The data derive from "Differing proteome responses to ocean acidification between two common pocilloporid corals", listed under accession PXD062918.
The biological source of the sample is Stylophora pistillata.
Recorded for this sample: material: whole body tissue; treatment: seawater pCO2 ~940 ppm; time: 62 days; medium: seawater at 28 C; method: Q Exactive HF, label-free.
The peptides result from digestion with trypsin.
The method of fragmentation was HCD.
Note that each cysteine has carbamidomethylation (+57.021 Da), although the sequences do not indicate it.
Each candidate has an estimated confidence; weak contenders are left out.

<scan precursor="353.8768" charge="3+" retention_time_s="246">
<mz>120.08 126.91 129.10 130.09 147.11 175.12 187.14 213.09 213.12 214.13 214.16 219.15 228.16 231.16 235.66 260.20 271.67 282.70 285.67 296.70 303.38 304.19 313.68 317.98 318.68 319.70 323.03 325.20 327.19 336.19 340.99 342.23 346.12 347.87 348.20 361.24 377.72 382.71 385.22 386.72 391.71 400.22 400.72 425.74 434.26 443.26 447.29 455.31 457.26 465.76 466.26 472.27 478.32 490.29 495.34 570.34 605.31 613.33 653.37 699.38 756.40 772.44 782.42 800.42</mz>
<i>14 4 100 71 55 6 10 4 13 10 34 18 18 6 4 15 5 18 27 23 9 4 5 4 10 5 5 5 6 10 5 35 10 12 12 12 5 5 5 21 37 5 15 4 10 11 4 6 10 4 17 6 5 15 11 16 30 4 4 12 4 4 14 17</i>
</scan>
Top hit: RGKLDETLK
Match confidence: 99%
Other contenders: none close
Error: +0.2 ppm | Backbone bonds with an ion: 7 of 8 | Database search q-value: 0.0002
Fragment matches: 129.10: y1-H2O; 130.09: y1-NH3; 147.11: y1; 214.13: b2; 219.15: b4-H2O++; 228.16: b4++; 260.20: y2; 285.67: b5++; 325.20: b3-NH3; 342.23: b3; 346.12: internal DET; 347.87: precursor-H2O+++; 348.20: precursor-NH3+++; 361.24: y3; 391.71: b7-H2O++; 400.72: b7++; 455.31: b4; 457.26: b8++; 472.27: y4-H2O; 490.29: y4; 570.34: b5; 605.31: y5; 699.38: b6; 782.42: b7-H2O; 800.42: b7